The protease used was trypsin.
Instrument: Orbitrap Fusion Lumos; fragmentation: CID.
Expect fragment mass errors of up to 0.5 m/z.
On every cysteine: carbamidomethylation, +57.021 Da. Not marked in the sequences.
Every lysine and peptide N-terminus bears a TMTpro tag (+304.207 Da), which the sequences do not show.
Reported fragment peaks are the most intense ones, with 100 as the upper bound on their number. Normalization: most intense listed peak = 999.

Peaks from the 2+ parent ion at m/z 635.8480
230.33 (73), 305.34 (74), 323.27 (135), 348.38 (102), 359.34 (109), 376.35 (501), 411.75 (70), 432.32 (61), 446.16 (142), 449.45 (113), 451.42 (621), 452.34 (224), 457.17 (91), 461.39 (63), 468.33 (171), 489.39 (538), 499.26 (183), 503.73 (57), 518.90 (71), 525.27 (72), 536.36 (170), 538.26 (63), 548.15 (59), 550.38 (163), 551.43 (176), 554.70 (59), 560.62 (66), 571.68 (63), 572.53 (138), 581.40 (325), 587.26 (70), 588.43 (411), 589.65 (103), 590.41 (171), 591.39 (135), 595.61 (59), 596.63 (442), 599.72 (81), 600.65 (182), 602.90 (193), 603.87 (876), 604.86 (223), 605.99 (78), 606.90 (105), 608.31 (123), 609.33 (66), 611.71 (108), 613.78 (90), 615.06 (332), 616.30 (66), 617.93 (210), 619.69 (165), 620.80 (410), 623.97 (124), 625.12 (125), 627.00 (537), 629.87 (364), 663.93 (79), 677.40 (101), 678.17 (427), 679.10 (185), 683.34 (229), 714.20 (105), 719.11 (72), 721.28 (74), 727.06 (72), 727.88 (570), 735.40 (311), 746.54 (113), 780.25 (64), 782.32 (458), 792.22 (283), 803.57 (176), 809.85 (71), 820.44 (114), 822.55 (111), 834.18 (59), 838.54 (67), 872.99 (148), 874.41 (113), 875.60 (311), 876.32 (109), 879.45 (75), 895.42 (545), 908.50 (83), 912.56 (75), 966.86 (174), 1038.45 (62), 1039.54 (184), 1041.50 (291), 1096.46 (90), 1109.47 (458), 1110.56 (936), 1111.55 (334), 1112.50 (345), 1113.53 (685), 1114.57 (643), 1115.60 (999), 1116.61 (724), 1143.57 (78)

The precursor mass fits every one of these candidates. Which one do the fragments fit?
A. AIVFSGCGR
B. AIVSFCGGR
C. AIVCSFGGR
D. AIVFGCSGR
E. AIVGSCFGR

(A)

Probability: 99%
Ion assignments: 536.36 y5, 683.34 y6, 782.32 y7, 895.42 y8, 376.35 b1, 489.39 b2, 588.43 b3, 735.40 b4, 822.55 b5, 879.45 b6, 1039.54 b7, 1096.46 b8, 461.39 a2, 627.00 prec-18^2+